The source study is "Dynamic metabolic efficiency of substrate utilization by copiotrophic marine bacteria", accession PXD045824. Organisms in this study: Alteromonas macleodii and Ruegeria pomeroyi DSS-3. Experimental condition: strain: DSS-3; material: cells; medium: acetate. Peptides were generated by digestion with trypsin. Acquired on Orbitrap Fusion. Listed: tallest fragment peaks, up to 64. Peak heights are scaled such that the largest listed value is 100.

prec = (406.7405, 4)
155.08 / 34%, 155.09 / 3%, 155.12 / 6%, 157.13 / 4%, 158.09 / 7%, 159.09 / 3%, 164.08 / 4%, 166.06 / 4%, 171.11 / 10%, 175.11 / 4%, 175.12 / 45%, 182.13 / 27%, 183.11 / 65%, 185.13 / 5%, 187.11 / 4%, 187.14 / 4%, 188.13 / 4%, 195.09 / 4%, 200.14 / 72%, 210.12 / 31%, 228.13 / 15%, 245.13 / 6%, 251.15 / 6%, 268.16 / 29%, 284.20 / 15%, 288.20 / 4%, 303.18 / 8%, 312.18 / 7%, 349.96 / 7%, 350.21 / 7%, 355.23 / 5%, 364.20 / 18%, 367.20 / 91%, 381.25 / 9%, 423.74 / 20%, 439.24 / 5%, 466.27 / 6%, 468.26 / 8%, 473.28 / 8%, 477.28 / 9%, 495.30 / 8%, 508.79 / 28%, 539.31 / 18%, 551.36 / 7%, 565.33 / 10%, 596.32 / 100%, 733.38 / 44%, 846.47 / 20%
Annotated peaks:
155.08  PG internal
157.13  LA-28 internal
158.09  y1-17
171.11  GL internal
175.12  y1
185.13  LA internal
195.09  HG internal
200.14  a2
210.12  b2-18
228.13  b2
245.13  y7(3+)
251.15  LH internal
268.16  PGL internal
284.20  GLL internal
312.18  y2
349.96  y14(4+)
350.21  y14(4+)+i
355.23  GLLA internal
364.20  b4-18
367.20  y7(2+)
381.25  PGLL internal
423.74  y8(2+)
466.27  y14(3+)
468.26  y4
473.28  y9(2+)
477.28  b5-18
495.30  b5
508.79  y10(2+)
539.31  y5
551.36  PGLLAV internal
565.33  y11(2+)
596.32  y6
733.38  y7
846.47  y8
Putative IDs:
#1 QVPGLLAVLHGAGVHR (very strong)
Modified residues: none | Chemical formula: C73H122N24O18 | Error: -2.5 ppm | Share of listed intensity explained: 83% | Bond coverage: 11 of 15 | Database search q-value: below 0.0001 | Observed mass: 1622.933 Da